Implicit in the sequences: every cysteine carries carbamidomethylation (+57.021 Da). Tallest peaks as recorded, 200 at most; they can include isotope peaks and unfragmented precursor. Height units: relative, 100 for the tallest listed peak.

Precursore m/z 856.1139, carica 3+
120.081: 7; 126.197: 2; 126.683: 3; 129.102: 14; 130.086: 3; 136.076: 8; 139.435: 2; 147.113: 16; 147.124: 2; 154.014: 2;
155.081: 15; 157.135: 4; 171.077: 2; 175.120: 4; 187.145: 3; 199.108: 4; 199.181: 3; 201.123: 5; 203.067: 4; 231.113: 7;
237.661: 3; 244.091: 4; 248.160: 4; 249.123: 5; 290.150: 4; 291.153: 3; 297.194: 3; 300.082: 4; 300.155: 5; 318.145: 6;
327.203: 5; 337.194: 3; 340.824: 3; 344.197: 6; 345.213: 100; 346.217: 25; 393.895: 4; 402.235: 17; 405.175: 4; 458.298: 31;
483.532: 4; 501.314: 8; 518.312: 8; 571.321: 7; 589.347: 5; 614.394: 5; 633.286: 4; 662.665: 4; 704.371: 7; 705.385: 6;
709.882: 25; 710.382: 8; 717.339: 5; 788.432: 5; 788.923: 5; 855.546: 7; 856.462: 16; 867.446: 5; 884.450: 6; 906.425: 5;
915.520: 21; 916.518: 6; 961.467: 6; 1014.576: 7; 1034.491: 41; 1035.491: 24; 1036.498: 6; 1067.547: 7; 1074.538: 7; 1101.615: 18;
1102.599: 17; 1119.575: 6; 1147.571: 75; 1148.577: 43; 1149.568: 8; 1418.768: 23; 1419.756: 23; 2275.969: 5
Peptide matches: {"RFTIADSDQLPGYSVETNILPTK as its M+1 isotope": 0.90}
Mods: none
Elemental formula: C114H181N29O38
Cleavages seen: 13 of 22
Precursor neutral mass: 2565.320 Da (M+1 peak)
Annotation: 120.081: imm F, 129.102: y1-H2O, 130.086: y1-NH3, 136.076: imm Y, 147.113: y1, 155.081: int. PG, 199.108: int. PT, 203.067: int. DS, 231.113: int. FT-H2O, 244.091: int. DQ, 248.160: y2, 249.123: int. FT, 300.155: int. IAD, 318.145: int. PGY, 327.203: y3-H2O, 345.213: y3, 346.217: y3 13C, 405.175: int. PGYS, 458.298: y4, 518.312: b4, 589.347: b5, 633.286: int. PGYSVE, 704.371: b6, 709.882: y13 2+, 710.382: y13 2+ 13C, 906.425: b8, 915.520: y8, 916.518: y8 13C, 1014.576: y9, 1034.491: b9, 1035.491: b9 13C, 1036.498: b9 13C2, 1101.615: y10, 1119.575: a10, 1147.571: b10, 1148.577: b10 13C, 1418.768: y13

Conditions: Sampled organism(s): Homo sapiens. Proteolysis: trypsin. How were the ions fragmented? By HCD.